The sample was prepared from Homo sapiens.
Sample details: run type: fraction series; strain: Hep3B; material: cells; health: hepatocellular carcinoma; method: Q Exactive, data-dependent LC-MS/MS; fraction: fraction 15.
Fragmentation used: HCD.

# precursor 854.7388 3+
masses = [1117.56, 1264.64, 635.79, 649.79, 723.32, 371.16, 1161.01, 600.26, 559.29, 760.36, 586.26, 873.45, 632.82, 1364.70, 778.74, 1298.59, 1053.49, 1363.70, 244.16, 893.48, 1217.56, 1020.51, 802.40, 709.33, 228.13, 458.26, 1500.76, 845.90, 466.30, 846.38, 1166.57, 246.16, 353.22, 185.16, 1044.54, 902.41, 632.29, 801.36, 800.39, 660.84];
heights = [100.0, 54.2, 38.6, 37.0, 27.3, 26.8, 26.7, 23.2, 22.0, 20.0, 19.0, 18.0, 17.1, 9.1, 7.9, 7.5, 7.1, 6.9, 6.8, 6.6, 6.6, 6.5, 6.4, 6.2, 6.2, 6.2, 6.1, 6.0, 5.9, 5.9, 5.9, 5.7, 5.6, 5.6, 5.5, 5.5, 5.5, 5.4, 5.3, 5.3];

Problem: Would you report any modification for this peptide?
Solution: Yes, the peptide bears carbamidomethylation on C5 and carbamidomethylation on C8.

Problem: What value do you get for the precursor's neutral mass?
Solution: The calculation (m/z − 1.00728) × 3 returns 2561.195 Da.

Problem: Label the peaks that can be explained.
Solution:
- 246.16: y2
- 458.26: b4
- 559.29: y9++
- 600.26: b9++
- 632.29: y5
- 632.82: y10++
- 649.79: b10++
- 723.32: b11++
- 760.36: y6
- 873.45: y7
- 902.41: b7
- 1020.51: y8
- 1117.56: y9
- 1161.01: y18++
- 1217.56: y19++
- 1264.64: y10
- 1298.59: b10
- 1363.70: y11
- 1364.70: y11 isotope
- 1500.76: y12

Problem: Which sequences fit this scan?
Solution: KITDC[Carbamidomethyl]FHC[Carbamidomethyl]HVFPFLQQEEAR
Assignment confidence: 99%
Other possibilities: none found

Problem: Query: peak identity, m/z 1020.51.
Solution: Ion y8 is the peak at m/z 1020.51: the last 8 residues (FLQQEEAR), charge 1+.

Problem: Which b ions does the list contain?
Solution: b4, b7, b9, b10 and b11.